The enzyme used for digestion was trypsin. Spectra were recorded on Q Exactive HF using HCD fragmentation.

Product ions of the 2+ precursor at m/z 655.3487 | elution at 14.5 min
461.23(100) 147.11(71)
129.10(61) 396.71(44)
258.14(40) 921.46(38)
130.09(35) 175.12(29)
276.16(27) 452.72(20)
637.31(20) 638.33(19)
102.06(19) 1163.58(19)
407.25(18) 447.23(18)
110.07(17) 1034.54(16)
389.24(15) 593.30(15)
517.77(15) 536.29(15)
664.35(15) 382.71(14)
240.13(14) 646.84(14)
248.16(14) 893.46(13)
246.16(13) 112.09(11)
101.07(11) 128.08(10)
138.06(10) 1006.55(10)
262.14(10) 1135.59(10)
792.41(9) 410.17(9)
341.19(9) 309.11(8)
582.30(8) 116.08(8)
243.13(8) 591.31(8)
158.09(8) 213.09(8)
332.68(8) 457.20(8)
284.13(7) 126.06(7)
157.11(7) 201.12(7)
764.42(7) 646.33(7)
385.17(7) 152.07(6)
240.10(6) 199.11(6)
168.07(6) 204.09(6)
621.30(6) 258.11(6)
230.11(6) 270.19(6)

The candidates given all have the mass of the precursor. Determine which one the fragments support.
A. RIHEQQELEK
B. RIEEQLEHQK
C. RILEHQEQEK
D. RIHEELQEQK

A (RIHEQQELEK).

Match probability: 99%
What each peak is: 147.11 = y1 +K; 276.16 = y2 +E; 389.24 = y3 +L; 270.19 = b2 +RI; 407.25 = b3 +H; 536.29 = b4 +E; 664.35 = b5 +Q; 332.68 = b5(2+); 792.41 = b6 +Q; 396.71 = b6(2+); 921.46 = b7 +E; 461.23 = b7(2+); 1034.54 = b8 +L; 517.77 = b8(2+); 1163.58 = b9 +E; 582.30 = b9(2+); 129.10 = y1-H2O; 130.09 = y1-NH3; 258.14 = y2-H2O; 452.72 = b7-NH3(2+); 764.42 = a6; 893.46 = a7; 1006.55 = a8; 1135.59 = a9; 646.84 = parent-NH3(2+); 230.11 = internal EQ-CO; 240.10 = internal EQ-H2O; 243.13 = internal EL; 258.11 = internal EQ; 101.07 = immonium Q; 102.06 = immonium E; 110.07 = immonium H; 112.09 = immonium R-NH3